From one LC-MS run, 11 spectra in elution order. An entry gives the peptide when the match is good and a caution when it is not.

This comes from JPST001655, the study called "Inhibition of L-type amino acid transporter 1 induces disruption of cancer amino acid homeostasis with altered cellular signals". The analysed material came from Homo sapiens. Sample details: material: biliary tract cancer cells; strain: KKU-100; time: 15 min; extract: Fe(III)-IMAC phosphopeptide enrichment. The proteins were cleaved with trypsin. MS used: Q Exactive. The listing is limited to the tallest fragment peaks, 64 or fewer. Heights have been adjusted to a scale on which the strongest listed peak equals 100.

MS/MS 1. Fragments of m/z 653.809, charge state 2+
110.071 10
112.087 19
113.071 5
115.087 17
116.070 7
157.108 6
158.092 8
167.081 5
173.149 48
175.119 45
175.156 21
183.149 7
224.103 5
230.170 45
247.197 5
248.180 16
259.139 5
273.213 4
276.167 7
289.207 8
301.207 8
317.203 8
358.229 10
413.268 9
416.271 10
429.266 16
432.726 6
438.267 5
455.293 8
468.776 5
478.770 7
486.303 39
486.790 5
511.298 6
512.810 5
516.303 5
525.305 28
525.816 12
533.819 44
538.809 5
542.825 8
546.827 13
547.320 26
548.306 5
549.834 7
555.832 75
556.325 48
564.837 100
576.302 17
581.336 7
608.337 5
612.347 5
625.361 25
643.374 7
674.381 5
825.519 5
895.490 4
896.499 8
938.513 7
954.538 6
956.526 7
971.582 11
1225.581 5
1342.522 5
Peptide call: [TMT6plex]-SRT[Phospho]S[Phospho]PITR (55%) or [TMT6plex]-S[Phospho]RTS[Phospho]PITR (30%)
Protein match: Serine/arginine repetitive matrix protein 2 (SRRM2, Q9UQ35)
Position in protein: 1972-1979
Taxon: Homo sapiens
Measured neutral mass: 1305.603 Da
Fragment ions under the best match:
175.119	y1
276.167	y2
486.303	y4
317.203	b1
157.108	y1-H2O
158.092	y1-NH3
259.139	y2-NH3
455.293	b2-H2O
289.207	a1
112.087	immonium R-NH3
230.170	whole tag

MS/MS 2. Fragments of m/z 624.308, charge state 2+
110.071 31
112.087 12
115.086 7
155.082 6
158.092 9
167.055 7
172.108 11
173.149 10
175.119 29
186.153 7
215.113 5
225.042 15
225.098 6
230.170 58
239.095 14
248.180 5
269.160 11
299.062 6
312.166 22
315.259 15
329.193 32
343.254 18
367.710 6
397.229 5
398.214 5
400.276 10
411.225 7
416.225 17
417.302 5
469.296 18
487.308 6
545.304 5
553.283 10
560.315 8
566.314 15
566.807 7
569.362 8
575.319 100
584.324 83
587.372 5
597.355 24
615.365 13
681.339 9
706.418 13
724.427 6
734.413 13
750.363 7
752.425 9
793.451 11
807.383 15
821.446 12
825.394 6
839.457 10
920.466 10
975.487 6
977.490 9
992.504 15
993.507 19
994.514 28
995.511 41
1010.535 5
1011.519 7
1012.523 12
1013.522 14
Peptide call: [TMT6plex]-LGS[Phospho]QHSPGR (85%) or [TMT6plex]-LGSQHS[Phospho]PGR (15%)
PTMs: a TMT 6/10/11-plex tag on the N-terminus and phosphorylation on S3
Theoretical neutral mass: 1246.6022 Da
Intensity explained: 51%
Backbone bonds with an ion: 7 of 8
Protein match: Abl interactor 1 (ABI1, Q8IZP0)
Position in protein: 220-228
Taxon: Homo sapiens
Measured neutral mass: 1246.601 Da
Order not fixed by the main ion series: P7-G8
Fragment ions under the best match:
175.119	y1
329.193	y3
416.225	y4
553.283	y5
681.339	y6
343.254	b1
400.276	b2
158.092	y1-NH3
215.113	y2-NH3
312.166	y3-NH3
398.214	y4-H2O
750.363	y7-H3PO4
807.383	y8-H3PO4
469.296	b3-H3PO4
597.355	b4-H3PO4
734.413	b5-H3PO4
367.710	b5-H3PO4++
821.446	b6-H3PO4
411.225	b6-H3PO4++
315.259	a1
575.319	precursor-H3PO4++
155.082	internal PG
225.098	internal HS
110.071	immonium H
112.087	immonium R-NH3
230.170	whole tag

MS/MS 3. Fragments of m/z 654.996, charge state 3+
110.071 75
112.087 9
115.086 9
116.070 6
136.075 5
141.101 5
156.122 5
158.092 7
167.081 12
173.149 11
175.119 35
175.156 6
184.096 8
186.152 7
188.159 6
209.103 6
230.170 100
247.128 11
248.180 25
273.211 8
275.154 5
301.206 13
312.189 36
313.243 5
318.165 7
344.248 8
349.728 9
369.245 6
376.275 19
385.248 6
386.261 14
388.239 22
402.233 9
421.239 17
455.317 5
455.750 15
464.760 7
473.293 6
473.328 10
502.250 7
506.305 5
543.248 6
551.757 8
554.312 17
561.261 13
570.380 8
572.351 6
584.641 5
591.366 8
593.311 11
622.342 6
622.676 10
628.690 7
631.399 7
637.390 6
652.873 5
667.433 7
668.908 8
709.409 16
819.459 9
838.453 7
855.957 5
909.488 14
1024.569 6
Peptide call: [TMT6plex]-ASPS[Phospho]PPAHAEHGGVLAR (98%)
PTMs: a TMT 6/10/11-plex tag on the N-terminus and phosphorylation on S4
Theoretical neutral mass: 1961.9676 Da
Intensity explained: 45%
Backbone bonds with an ion: 7 of 16
Protein match: Serine/threonine-protein kinase ULK1 (ULK1, O75385)
Position in protein: 476-492
Taxon: Homo sapiens
Measured neutral mass: 1961.966 Da
Order not fixed by the main ion series: P3-H8, G12-A16
Fragment ions:
175.119	y1
572.351	y6
709.409	y7
838.453	y8
909.488	y9
301.206	b1
388.239	b2
158.092	y1-NH3
554.312	b4-H3PO4
819.459	b7-H3PO4
273.211	a1
622.342	precursor-H3PO4+++
110.071	immonium H
112.087	immonium R-NH3
230.170	whole tag
622.676	precursor-H3PO4+++ M+1

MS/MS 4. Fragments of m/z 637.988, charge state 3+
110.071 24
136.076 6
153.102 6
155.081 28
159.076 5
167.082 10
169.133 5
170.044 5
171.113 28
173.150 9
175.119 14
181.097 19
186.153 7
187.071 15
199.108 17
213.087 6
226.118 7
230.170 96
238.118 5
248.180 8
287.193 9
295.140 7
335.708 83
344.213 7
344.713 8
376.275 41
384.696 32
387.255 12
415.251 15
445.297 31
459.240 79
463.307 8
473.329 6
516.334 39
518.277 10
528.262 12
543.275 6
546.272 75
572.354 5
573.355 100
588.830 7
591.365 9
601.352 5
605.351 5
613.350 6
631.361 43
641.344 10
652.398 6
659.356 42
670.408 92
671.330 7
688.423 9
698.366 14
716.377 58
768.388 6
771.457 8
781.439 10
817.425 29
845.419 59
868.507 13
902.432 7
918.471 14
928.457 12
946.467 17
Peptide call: [TMT6plex]-GGDSIGETPTPGAS[Phospho]K[TMT6plex] (99%)
PTMs: a TMT 6/10/11-plex tag on the N-terminus, phosphorylation on S14 and a TMT 6/10/11-plex tag on K15
Theoretical neutral mass: 1910.9392 Da
Intensity explained: 84%
Backbone bonds with an ion: 12 of 14
Protein match: Splicing factor 3B subunit 1 (SF3B1, O75533)
Position in protein: 319-333
Taxon: Homo sapiens
Measured neutral mass: 1910.942 Da
Order not fixed by the main ion series: P9-T10, G12-A13
Fragment ions:
376.275	y1
543.275	y2
671.330	y4
768.388	y5
384.696	y5++
287.193	b1
344.213	b2
459.240	b3
546.272	b4
659.356	b5
716.377	b6
845.419	b7
946.467	b8
445.297	y2-H3PO4
516.334	y3-H3PO4
573.355	y4-H3PO4
670.408	y5-H3PO4
335.708	y5-H3PO4++
771.457	y6-H3PO4
868.507	y7-H3PO4
528.262	b4-H2O
641.344	b5-H2O
698.366	b6-H2O
928.457	b8-H2O
518.277	a4
631.361	a5
817.425	a7
918.471	a8
155.081	internal PG
159.076	internal GE-CO
171.113	internal IG
181.097	internal TP-H2O
187.071	internal GE
199.108	internal TP
226.118	internal PGA
230.170	whole tag

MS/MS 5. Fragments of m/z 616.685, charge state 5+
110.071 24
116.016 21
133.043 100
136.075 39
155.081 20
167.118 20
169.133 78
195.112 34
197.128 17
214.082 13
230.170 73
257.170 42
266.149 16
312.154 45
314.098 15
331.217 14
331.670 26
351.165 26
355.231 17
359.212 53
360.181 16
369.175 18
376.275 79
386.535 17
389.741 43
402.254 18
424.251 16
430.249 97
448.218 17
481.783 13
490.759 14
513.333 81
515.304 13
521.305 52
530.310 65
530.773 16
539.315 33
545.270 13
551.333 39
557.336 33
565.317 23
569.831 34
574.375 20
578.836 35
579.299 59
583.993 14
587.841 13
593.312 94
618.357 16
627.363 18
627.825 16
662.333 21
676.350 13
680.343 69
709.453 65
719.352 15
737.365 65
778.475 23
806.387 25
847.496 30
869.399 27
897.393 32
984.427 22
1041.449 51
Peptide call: [TMT6plex]-EAYSGC[Carbamidomethyl]SGPVDSEC[Carbamidomethyl]PPPPSS[Phospho]PVHK[TMT6plex] (99%)
PTMs: a TMT 6/10/11-plex tag on the N-terminus, carbamidomethylation on C6, carbamidomethylation on C14, phosphorylation on S20 and a TMT 6/10/11-plex tag on K24
Theoretical neutral mass: 3078.3870 Da
Intensity explained: 76%
Backbone bonds with an ion: 15 of 23
Protein match: Actin filament-associated protein 1 (AFAP1, Q8N556)
Position in protein: 246-269
Taxon: Homo sapiens
Measured neutral mass: 3078.389 Da
Order not fixed by the main ion series: P9-C14, P18-S20, P21-V22
Fragment ions:
376.275	y1
513.333	y2
257.170	y2++
709.453	y4
355.231	y4++
530.773	y7++
579.299	y8++
386.535	y8+++
627.825	y9++
676.350	y10++
359.212	b1
430.249	b2
593.312	b3
680.343	b4
737.365	b5
897.393	b6
984.427	b7
1041.449	b8
778.475	y5-H3PO4
389.741	y5-H3PO4++
481.783	y7-H3PO4++
530.310	y8-H3PO4++
578.836	y9-H3PO4++
627.363	y10-H3PO4++
662.333	b4-H2O
719.352	b5-H2O
331.217	a1
402.254	a2
565.317	a3
869.399	a6
155.081	internal GP
167.118	internal PP-CO
169.133	internal PV-CO
195.112	internal PP
197.128	internal PV
312.154	internal PVD
369.175	internal GPVD
110.071	immonium H
133.043	immonium C(cam)
136.075	immonium Y
230.170	whole tag

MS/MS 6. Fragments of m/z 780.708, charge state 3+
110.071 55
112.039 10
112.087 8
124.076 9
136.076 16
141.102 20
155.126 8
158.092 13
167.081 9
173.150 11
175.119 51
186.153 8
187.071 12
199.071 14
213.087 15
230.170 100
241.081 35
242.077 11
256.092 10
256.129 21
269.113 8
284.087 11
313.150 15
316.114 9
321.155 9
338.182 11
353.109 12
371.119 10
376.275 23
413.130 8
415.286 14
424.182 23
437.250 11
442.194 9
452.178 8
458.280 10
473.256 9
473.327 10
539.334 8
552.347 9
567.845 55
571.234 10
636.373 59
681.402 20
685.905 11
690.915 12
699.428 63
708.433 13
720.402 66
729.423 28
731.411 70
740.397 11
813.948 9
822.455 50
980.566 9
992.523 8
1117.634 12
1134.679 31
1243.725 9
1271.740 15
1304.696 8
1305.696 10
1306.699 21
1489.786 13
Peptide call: [Acetyl]-SEGDS[Phospho]VGESVHGK[TMT6plex]PSVVYR (90%) or [Acetyl]-S[Phospho]EGDSVGESVHGK[TMT6plex]PSVVYR (10%)
PTMs: acetylation on the N-terminus, phosphorylation on S5 and a TMT 6/10/11-plex tag on K13
Theoretical neutral mass: 2339.0998 Da
Intensity explained: 55%
Backbone bonds with an ion: 11 of 18
Protein match: Protein RER1 (RER1, O15258)
Position in protein: 2-20
Taxon: Homo sapiens
Measured neutral mass: 2339.102 Da
Order not fixed by the main ion series: S1-G3, D4-V6, G7-E8, P14-V16
Fragment ions under the best match:
175.119	y1
338.182	y2
437.250	y3
720.402	y6
539.334	y7++
1134.679	y8
567.845	y8++
1271.740	y9
636.373	y9++
685.905	y10++
729.423	y11++
822.455	y13++
316.114	b3
158.092	y1-NH3
321.155	y2-NH3
813.948	y13-NH3++
992.523	y17-H3PO4++
241.081	b2-H2O
413.130	b4-H2O
187.071	internal EG
415.286	internal GK[TMT6plex]
552.347	internal HGK[TMT6plex]
110.071	immonium H
112.087	immonium R-NH3
136.076	immonium Y
230.170	whole tag

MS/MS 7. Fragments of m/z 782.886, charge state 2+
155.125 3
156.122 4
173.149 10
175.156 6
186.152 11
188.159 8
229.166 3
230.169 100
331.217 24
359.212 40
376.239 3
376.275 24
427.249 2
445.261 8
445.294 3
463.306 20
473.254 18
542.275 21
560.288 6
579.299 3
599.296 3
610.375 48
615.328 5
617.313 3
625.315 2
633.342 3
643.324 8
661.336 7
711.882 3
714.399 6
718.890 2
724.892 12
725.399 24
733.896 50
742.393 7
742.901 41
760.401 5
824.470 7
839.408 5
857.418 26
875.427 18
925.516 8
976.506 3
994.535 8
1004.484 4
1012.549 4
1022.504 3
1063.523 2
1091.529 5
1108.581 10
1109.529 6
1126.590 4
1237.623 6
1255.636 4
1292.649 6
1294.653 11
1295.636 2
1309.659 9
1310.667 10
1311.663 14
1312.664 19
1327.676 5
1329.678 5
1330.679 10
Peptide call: [TMT6plex]-ENS[Phospho]TVDFSK[TMT6plex] (60%) or [TMT6plex]-ENST[Phospho]VDFSK[TMT6plex] (40%)
Measured neutral mass: 1563.757 Da
Fragment ions under the best match:
376.275	y1
463.306	y2
610.375	y3
725.399	y4
824.470	y5
925.516	y6
359.212	b1
473.254	b2
445.294	y2-H2O
994.535	y7-H3PO4
1108.581	y8-H3PO4
542.275	b3-H3PO4
643.324	b4-H3PO4
742.393	b5-H3PO4
857.418	b6-H3PO4
1004.484	b7-H3PO4
331.217	a1
445.261	a2
733.896	precursor-H3PO4++
230.169	whole tag

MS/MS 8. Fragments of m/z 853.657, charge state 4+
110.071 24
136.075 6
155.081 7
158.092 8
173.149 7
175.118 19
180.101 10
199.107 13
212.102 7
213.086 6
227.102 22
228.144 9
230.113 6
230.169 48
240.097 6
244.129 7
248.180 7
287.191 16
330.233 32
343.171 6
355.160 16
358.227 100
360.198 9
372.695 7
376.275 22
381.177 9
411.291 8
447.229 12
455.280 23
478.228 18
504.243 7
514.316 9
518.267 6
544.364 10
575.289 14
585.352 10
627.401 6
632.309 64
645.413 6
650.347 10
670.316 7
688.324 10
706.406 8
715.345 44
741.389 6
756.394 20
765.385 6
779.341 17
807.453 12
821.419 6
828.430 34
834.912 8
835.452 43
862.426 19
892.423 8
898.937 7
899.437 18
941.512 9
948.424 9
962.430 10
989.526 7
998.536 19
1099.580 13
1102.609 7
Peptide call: [TMT6plex]-GAPPPGEPGLS[Phospho]HSGSEQPEQTGLLM[Oxidation]GGASGGAR (40%) or [TMT6plex]-GAPPPGEPGLSHS[Phospho]GSEQPEQTGLLM[Oxidation]GGASGGAR (30%) or [TMT6plex]-GAPPPGEPGLSHSGS[Phospho]EQPEQTGLLM[Oxidation]GGASGGAR (20%)
Protein match: Basal cell adhesion molecule (BCAM, P50895)
Position in protein: 586-618
Taxon: Homo sapiens
Measured neutral mass: 3410.599 Da
Fragment ions under the best match:
175.118	y1
360.198	y4
447.229	y5
518.267	y6
575.289	y7
632.309	y8
779.341	y9
892.423	y10
287.191	b1
358.227	b2
455.280	b3
706.406	b6
835.452	b7
989.526	b9
1102.609	b10
158.092	y1-NH3
228.144	y2-H2O
343.171	y4-NH3
715.345	y9-CH4SO
828.430	y10-CH4SO
941.512	y11-CH4SO
998.536	y12-CH4SO
1099.580	y13-CH4SO
834.912	b16-H3PO4++
898.937	b17-H3PO4++
330.233	a2
807.453	a7
155.081	internal PG
199.107	internal EP-CO
212.102	internal QT-H2O
227.102	internal EP
230.113	internal QT
355.160	internal EQP
381.177	internal PPGE
478.228	internal PPPGE
110.071	immonium H
230.169	whole tag

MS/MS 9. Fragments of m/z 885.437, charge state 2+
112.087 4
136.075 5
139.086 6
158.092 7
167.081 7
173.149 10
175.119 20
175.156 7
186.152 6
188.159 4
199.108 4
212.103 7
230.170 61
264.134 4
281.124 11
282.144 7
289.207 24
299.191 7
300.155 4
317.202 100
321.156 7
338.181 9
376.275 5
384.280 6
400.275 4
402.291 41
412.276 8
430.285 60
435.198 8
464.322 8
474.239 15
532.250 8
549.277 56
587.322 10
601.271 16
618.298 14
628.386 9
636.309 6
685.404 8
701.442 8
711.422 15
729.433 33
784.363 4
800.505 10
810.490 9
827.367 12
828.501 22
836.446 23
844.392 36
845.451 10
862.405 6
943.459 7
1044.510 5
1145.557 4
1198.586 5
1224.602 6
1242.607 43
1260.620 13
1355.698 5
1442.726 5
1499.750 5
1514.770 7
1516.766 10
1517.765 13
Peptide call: [TMT6plex]-SLPTTVPES[Phospho]PNYR (99%)
PTMs: a TMT 6/10/11-plex tag on the N-terminus and phosphorylation on S9
Theoretical neutral mass: 1768.8600 Da
Intensity explained: 74%
Backbone bonds with an ion: 8 of 12
Protein match: La-related protein 1 (LARP1, Q6PKG0)
Position in protein: 766-778
Taxon: Homo sapiens
Measured neutral mass: 1768.859 Da
Order not fixed by the main ion series: P3-T4, P7-S9, P10-N11
Fragment ions:
175.119	y1
338.181	y2
549.277	y4
317.202	b1
430.285	b2
628.386	b4
729.433	b5
828.501	b6
158.092	y1-NH3
321.156	y2-NH3
435.198	y3-NH3
532.250	y4-NH3
618.298	y5-H3PO4
844.392	y7-H3PO4
943.459	y8-H3PO4
1044.510	y9-H3PO4
1145.557	y10-H3PO4
1242.607	y11-H3PO4
1355.698	y12-H3PO4
412.276	b2-H2O
711.422	b5-H2O
810.490	b6-H2O
289.207	a1
402.291	a2
701.442	a5
800.505	a6
836.446	precursor-H3PO4++
199.108	internal PT
212.103	internal PN
282.144	internal PTT-H2O
300.155	internal PTT
112.087	immonium R-NH3
136.075	immonium Y
230.170	whole tag

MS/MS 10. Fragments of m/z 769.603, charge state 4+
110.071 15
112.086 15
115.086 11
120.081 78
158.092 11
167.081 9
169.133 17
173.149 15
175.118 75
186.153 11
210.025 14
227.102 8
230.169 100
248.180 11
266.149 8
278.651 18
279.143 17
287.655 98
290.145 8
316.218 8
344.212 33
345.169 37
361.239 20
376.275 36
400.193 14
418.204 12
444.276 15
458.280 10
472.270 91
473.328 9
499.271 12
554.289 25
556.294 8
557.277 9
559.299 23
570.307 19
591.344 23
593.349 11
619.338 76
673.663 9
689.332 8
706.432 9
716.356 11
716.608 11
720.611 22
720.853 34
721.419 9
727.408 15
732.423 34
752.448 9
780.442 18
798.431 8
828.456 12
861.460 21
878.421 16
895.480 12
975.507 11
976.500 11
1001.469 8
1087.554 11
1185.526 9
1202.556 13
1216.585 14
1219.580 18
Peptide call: [TMT6plex]-NQFLENEDTK[TMT6plex]FS[Phospho]LS[Phospho]DDQRDR (35%) or [TMT6plex]-NQFLENEDT[Phospho]K[TMT6plex]FS[Phospho]LSDDQRDR (30%) or [TMT6plex]-NQFLENEDT[Phospho]K[TMT6plex]FSLS[Phospho]DDQRDR (25%)
Protein match: Ankyrin repeat domain-containing protein 11 (ANKRD11, Q6UB99)
Position in protein: 821-840
Taxon: Homo sapiens
Measured neutral mass: 3074.383 Da
Fragment ions under the best match:
175.118	y1
290.145	y2
287.655	y4++
689.332	y5
345.169	y5++
344.212	b1
472.270	b2
619.338	b3
732.423	b4
861.460	b5
975.507	b6
1219.580	b8
158.092	y1-NH3
556.294	y4-H2O
557.277	y4-NH3
278.651	y4-H2O++
279.143	y4-NH3++
1202.556	b8-NH3
1185.526	b15-NH3++
316.218	a1
444.276	a2
591.344	a3
400.193	internal DQR
112.086	immonium R-NH3
120.081	immonium F
230.169	whole tag

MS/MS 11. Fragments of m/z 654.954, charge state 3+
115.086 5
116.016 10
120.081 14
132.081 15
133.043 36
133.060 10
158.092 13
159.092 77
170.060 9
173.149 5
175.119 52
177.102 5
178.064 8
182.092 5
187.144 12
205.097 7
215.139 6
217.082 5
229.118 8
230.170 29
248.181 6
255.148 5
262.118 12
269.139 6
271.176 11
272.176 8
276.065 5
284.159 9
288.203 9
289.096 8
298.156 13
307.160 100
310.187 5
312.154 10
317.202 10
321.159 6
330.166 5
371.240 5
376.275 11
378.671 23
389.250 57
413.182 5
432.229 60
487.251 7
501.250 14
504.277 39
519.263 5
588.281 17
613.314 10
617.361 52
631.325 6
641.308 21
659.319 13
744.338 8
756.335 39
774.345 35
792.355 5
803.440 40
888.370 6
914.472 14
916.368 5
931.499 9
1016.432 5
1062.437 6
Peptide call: [TMT6plex]-SDSS[Phospho]ADC[Carbamidomethyl]QWLDTLR (90%) or [TMT6plex]-SDS[Phospho]SADC[Carbamidomethyl]QWLDTLR (10%)
PTMs: a TMT 6/10/11-plex tag on the N-terminus, phosphorylation on S4 and carbamidomethylation on C7
Theoretical neutral mass: 1961.8393 Da
Intensity explained: 62%
Backbone bonds with an ion: 10 of 13
Protein match: Mitogen-activated protein kinase kinase kinase 20 (MAP3K20, Q9NYL2)
Position in protein: 565-578
Taxon: Homo sapiens
Measured neutral mass: 1961.840 Da
Order not fixed by the main ion series: S4-C7
Fragment ions under the best match:
175.119	y1
288.203	y2
389.250	y3
504.277	y4
617.361	y5
803.440	y6
931.499	y7
317.202	b1
432.229	b2
519.263	b3
158.092	y1-NH3
271.176	y2-NH3
371.240	y3-H2O
487.251	y4-NH3
914.472	y7-NH3
501.250	b3-H2O
588.281	b4-H3PO4
659.319	b5-H3PO4
774.345	b6-H3PO4
1062.437	b8-H3PO4
187.144	internal TL-CO
215.139	internal TL
217.082	internal DT
229.118	internal LD
276.065	internal DC[Carbamidomethyl]
289.096	internal C[Carbamidomethyl]Q
312.154	internal LDT-H2O
330.166	internal LDT
133.043	immonium C(cam)
159.092	immonium W
230.170	whole tag